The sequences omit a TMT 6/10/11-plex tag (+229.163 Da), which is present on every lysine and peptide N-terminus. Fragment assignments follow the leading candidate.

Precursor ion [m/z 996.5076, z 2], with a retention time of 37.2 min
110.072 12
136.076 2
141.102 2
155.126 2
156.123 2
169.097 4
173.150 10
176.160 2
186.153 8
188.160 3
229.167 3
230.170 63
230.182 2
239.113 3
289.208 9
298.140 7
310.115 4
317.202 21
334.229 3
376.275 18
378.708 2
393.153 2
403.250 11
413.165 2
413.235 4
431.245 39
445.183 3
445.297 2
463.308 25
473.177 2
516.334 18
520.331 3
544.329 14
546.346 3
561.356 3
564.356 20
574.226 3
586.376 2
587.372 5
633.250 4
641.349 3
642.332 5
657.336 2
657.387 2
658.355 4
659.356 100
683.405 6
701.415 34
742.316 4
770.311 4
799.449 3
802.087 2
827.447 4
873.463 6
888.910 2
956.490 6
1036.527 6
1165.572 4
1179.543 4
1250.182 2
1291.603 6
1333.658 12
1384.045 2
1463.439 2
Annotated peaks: 376.28 [y1 +K], 463.31 [y2 +S], 564.36 [y3 +T], 701.42 [y4 +H], 873.46 [y6 +GD], 1036.53 [y7 +Y], 1165.57 [y8 +E], 1333.66 [y10 +PA], 317.20 [b1 +S], 431.25 [b2 +N], 544.33 [b3 +L], 659.36 [b4 +D], 827.45 [b6 +PA], 956.49 [b7 +E], 1291.60 [b10 +YGD], 445.30 [y2-H2O], 546.35 [y3-H2O], 683.41 [y4-H2O], 413.24 [b2-H2O], 641.35 [b4-H2O], 642.33 [b4-NH3], 289.21 [a1], 403.25 [a2], 516.33 [a3], 799.45 [a6], 141.10 [PA-CO internal], 169.10 [PA internal], 239.11 [HT internal], 298.14 [PAE internal], 310.12 [GDH internal], 413.17 [DPAE internal], 473.18 [YGDH internal], 633.25 [PAEYGD internal], 110.07 [immonium H], 136.08 [immonium Y], 230.17 [whole tag]
Interpretation: SNLDPAEYGDHTSK
Assignment confidence: 0.99
Formula: C80[13C]8H136N20[15N]2O30
Precursor mass error: +0.2 ppm
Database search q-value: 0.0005
Precursor neutral mass: 1991.001 Da

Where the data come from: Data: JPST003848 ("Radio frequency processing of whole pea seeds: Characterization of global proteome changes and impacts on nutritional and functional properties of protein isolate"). Species: Lathyrus oleraceus subsp. oleraceus. Conditions of this sample: material: seed protein isolate. Digestion protease: trypsin. Spectra from Q Exactive, fragmentation method HCD.